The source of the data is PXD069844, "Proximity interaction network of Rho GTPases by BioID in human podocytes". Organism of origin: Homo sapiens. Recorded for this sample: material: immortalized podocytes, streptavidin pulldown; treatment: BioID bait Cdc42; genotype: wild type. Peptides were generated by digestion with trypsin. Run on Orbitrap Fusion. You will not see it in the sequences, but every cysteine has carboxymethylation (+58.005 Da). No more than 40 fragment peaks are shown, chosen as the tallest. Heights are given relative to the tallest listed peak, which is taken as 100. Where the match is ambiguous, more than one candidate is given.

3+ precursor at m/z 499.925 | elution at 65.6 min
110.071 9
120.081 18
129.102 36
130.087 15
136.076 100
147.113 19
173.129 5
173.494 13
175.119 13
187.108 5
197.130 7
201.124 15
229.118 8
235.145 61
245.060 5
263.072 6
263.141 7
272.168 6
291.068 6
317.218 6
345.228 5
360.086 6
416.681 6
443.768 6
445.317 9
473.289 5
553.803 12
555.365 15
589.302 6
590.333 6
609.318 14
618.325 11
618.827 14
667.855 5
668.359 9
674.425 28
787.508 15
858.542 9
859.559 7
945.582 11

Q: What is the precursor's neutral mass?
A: A neutral mass of 1496.753 Da follows from (m/z − 1.00728) × 3.

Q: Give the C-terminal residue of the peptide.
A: K, lysine.

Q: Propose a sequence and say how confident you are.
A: YVECSALTQKGLK (prob. 99%)

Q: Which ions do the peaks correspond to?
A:
147.11 → y1
317.22 → y3
445.32 → y4
674.43 → y6
787.51 → y7
858.54 → y8
945.58 → y9
473.29 → y9^2+
553.80 → y10^2+
618.33 → y11^2+
667.86 → y12^2+
263.14 → b2
129.10 → y1-H2O
130.09 → y1-NH3
609.32 → y11-H2O^2+
235.15 → a2
201.12 → int. VE-CO
229.12 → int. VE
263.07 → int. EC-CO
291.07 → int. EC
136.08 → imm. Y
618.83 → y11^2+ 13C
668.36 → y12^2+ 13C

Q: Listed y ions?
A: y1, y3, y4, y6, y7, y8, y9, y10, y11 and y12.

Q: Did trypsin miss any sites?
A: The sequence shows 1: after K10.

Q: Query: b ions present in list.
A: b2.

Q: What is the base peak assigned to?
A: The ion imm. Y accounts for m/z 136.076: the immonium ion of tyrosine.